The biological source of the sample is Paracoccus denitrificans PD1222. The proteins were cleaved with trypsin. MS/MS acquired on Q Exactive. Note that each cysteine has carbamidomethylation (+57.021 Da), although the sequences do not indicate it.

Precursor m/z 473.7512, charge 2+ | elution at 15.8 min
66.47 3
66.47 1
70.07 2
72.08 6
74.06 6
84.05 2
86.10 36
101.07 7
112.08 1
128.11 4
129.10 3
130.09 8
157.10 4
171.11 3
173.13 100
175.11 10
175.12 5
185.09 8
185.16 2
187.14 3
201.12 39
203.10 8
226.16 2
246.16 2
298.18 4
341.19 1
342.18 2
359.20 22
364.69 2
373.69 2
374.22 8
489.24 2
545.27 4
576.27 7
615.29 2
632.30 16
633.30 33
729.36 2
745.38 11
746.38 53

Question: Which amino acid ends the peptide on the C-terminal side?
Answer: R = arginine.

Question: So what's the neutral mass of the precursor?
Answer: Subtract 1.00728 from the m/z and multiply the result by 2: 945.488 Da.

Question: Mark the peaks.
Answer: y1 (175.12); y2 (246.16); y3 (374.22); y4 (489.24); y5 (576.27); y6 (633.30); y7 (746.38); y7++ (373.69); b2 (201.12); y6-H2O (615.29); y7-NH3 (729.36); y7-H2O++ (364.69); a1 (74.06); a2 (173.13); int LG (171.11); immonium V (72.08); immonium Q-NH3 (84.05); immonium L/I (86.10); immonium Q (101.07)

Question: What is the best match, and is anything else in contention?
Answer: TVLGSDQAR
Posterior probability: 99%
Runners-up: -
Likely also present: TTLSADPSR (2+, m/z 474.24): b2 (203.10); y3 (359.20); y5 (545.27); y6 (632.30); y7 (745.38)